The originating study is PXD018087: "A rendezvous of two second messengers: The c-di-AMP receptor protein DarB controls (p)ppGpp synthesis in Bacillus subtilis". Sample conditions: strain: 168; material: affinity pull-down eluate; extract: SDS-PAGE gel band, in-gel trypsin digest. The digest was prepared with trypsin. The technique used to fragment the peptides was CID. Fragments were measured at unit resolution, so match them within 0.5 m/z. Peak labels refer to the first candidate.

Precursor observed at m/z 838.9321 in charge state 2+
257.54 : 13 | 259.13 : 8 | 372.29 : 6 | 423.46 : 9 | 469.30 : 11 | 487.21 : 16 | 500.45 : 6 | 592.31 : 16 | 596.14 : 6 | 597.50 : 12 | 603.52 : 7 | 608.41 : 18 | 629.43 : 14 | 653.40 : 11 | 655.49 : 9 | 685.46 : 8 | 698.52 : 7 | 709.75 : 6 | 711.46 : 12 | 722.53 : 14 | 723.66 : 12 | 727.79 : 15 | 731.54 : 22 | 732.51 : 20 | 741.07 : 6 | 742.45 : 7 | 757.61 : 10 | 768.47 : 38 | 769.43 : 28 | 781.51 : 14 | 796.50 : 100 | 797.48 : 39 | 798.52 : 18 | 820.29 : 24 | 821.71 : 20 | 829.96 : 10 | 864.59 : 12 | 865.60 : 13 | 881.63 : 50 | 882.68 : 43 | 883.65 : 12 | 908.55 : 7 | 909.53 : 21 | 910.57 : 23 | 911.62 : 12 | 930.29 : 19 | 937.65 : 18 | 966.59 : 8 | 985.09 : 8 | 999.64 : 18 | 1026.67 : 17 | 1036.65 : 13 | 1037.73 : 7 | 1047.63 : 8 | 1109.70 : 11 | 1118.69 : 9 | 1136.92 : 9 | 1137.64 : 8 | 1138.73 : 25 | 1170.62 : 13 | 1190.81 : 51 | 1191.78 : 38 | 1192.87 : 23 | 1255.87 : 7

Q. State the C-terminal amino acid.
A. Lysine [K].

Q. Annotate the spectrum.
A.
- y_3 +M(+15.99)EK, 423.46
- y_6 +PYI, 796.50
- y_7 +I, 909.53
- y_10 +PAL, 1190.81
- y_10²⁺, 596.14
- y_11²⁺ +D, 653.40
- b_4, 372.29
- b_5 +D, 487.21
- b_7 +PA, 655.49
- b_8 +L, 768.47
- b_9 +I, 881.63
- b_5-H2O, 469.30
- b_9-NH3, 864.59
- prec-H2O²⁺, 829.96
- y_6 iso1, 797.48
- y_10 iso1, 1191.78

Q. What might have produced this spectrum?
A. SGNIDPALIPYIM(+15.99)EK (99%)

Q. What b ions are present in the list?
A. b4, b5, b7, b8 and b9.

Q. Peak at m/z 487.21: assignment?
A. m/z 487.21 is b_5: the first 5 residues (SGNID), charge 1+.

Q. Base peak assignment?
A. You are looking at y_6 at m/z 796.50, which corresponds to the last 6 residues (PYIMEK), charge 1+.

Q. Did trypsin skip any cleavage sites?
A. Missed cleavages: none.